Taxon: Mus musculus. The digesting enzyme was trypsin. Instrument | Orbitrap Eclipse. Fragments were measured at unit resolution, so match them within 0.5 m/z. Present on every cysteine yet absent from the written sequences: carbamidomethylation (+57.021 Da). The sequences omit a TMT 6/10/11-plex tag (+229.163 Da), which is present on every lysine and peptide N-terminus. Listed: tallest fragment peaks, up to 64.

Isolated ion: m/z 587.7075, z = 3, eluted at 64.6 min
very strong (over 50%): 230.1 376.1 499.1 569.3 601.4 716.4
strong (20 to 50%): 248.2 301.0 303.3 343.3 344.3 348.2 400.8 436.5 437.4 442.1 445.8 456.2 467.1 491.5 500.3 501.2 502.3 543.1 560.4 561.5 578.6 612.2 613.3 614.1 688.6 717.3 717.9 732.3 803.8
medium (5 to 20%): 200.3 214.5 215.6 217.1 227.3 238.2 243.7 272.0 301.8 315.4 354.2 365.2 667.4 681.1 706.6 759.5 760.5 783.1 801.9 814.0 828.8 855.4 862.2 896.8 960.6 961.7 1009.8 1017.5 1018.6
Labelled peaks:
mz,ion
376.1,y1 +K
601.4,y3 +PQ
343.3,b1 +L
456.2,b2 +L
569.3,b3 +L
716.4,b4 +F
960.6,b6 +PF
717.3,b4+i
Plausible peptides:
* LLLFPFLSPQK 99%
Modified residues: only the fixed ones
Formula: C82[13C]8H143N15[15N]2O18
Mass error: +0.0 ppm
Intensity explained: 22%
Cleavages seen: 7 of 10
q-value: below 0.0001
Source protein: Prostacyclin synthase (Ptgis, O35074)
Organism: Mus musculus
Measured neutral mass: 1760.101 Da
Residues the ladder does not order: P5-F6, L7-S8, P9-Q10